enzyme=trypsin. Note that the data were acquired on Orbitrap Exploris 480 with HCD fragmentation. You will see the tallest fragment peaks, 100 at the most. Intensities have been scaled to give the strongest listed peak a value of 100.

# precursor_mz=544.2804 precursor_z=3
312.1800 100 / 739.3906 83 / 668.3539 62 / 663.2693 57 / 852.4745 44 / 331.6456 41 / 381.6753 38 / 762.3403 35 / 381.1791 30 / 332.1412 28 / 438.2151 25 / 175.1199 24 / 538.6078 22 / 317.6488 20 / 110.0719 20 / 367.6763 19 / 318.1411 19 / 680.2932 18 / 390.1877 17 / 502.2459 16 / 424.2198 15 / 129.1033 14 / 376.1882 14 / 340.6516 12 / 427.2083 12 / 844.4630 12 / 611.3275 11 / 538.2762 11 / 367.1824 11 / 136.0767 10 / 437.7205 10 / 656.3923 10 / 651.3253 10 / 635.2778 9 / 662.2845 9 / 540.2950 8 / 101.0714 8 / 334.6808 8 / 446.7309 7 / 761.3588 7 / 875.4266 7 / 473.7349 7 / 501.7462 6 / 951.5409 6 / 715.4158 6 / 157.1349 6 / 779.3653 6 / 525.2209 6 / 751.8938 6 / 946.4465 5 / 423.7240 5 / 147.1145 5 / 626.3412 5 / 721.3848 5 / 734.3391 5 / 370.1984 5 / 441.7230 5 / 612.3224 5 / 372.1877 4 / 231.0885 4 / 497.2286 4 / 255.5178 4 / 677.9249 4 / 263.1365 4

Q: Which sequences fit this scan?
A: QGGHYHVLAGAIDHR
Conf.: 0.99

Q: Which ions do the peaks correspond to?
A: y2 = 312.1800; y7 = 739.3906; y6 = 668.3539; b6-NH3 = 663.2693; y8 = 852.4745; b6-H2O++ = 331.6456; b7-NH3++ = 381.6753; b7-NH3 = 762.3403; b7-H2O++ = 381.1791; b6-NH3++ = 332.1412; b8-NH3++ = 438.2151; y1 = 175.1199; prec-NH3+++ = 538.6078; immonium H = 110.0719; b6 = 680.2932; b7++ = 390.1877; b10-NH3++ = 502.2459; b6++ = 340.6516; y3 = 427.2083; y5 = 611.3275; prec-H2O+++ = 538.2762; immonium Y = 136.0767; b8-H2O++ = 437.7205; y6-NH3 = 651.3253; b6-H2O = 662.2845; y4 = 540.2950; a1 = 101.0714; y6++ = 334.6808; b8++ = 446.7309; b7-H2O = 761.3588; b8-NH3 = 875.4266; b9-NH3++ = 473.7349; b10-H2O++ = 501.7462; y9 = 951.5409; b7 = 779.3653; b5-H2O = 525.2209; y14++ = 751.8938; b9-NH3 = 946.4465; y11++ = 626.3412; y7-H2O = 721.3848; y7++ = 370.1984